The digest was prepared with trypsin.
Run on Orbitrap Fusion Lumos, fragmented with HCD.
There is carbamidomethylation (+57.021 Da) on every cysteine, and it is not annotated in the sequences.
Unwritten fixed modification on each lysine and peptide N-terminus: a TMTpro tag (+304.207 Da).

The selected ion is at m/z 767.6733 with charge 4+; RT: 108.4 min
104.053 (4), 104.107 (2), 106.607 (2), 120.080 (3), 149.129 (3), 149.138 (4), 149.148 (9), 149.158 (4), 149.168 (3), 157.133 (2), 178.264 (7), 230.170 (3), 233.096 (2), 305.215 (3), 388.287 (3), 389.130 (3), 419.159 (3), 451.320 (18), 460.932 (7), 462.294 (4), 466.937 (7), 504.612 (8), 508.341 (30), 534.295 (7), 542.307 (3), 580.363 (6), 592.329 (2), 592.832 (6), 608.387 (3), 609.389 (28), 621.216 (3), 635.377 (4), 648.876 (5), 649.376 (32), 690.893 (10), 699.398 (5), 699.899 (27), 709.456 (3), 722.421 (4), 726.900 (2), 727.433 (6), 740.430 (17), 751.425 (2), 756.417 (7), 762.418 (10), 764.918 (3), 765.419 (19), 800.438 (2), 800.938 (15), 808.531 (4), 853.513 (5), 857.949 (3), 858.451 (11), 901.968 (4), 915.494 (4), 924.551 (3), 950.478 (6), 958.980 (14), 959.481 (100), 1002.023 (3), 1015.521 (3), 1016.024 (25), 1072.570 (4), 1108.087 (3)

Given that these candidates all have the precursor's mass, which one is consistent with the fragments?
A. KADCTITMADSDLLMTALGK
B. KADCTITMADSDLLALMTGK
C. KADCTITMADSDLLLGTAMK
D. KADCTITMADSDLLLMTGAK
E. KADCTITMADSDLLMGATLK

Answer: B, KADCTITMADSDLLALMTGK. Per candidate, the matched b and y ions number 15 for A, 19 for B, 14 for C, 14 for D and 14 for E.

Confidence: 99%
Matched peaks: 959.481 b12^2, 649.376 b6^2, 508.341 y2, 609.389 y3, 699.899 b7^2, 1016.024 b13^2, 765.419 b8^2, 451.320 y1, 740.430 y4, 800.938 b9^2, 858.451 b10^2, 690.893 b7-H2O^2, 756.417 b8-H2O^2, 592.832 b5^2, 950.478 b12-H2O^2, 853.513 y5, 1072.570 b14^2, 722.421 y4-H2O, 462.294 b3^2, 901.968 b11^2, 104.053 immonium M, 924.551 y6, 305.215 intact tag, 389.130 int. ADSD, 1108.087 b15^2, 419.159 int. TMAD, 542.307 b4^2, 233.096 int. TM